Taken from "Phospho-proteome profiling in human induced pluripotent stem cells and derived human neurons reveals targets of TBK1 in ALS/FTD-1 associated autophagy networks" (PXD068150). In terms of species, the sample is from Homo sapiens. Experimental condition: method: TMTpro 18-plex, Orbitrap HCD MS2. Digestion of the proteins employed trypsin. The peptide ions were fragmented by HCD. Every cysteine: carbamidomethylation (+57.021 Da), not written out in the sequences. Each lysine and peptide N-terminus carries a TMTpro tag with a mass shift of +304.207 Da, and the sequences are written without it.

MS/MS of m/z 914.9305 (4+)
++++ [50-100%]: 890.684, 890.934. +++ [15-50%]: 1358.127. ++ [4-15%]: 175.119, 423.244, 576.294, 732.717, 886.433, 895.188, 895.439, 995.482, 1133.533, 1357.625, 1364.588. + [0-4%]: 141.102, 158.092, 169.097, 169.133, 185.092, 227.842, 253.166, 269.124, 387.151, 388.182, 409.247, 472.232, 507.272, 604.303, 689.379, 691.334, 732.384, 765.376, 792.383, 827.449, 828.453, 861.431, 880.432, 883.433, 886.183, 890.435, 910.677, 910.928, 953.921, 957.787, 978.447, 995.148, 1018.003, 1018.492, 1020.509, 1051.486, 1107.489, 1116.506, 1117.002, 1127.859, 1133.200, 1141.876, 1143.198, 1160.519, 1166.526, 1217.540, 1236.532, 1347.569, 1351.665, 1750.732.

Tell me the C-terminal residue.
Arginine (R).

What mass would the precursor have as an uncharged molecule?
(m/z − 1.00728) × 4 = 3655.693 Da.

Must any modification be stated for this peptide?
Yes, modified as follows: phosphorylation on S3.

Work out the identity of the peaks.
175.119 y1; 576.294 b3-H3PO4; 423.244 b5-H3PO4++; 1364.588 y12; 1357.625 y25++; 472.232 b5++; 978.447 y9; 507.272 b2; 792.383 y7; 890.435 p-H3PO4++++; 1107.489 y10; 910.928 p-NH3++++ M+1; 1117.002 y20++ M+1; 1347.569 y12-NH3; 995.148 y27+++; 158.092 y1-NH3; 1750.732 y16; 910.677 p-NH3++++; 689.379 b4-H3PO4; 953.921 y17++; 388.182 y3-NH3; 387.151 int. QEE; 1236.532 y11; 691.334 y6; 1116.506 y20++; 604.303 y5

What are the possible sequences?
SDS[+79.9663]IRPALNSPVERPSSDQEEGETSAQTER [fairly confident, 95%]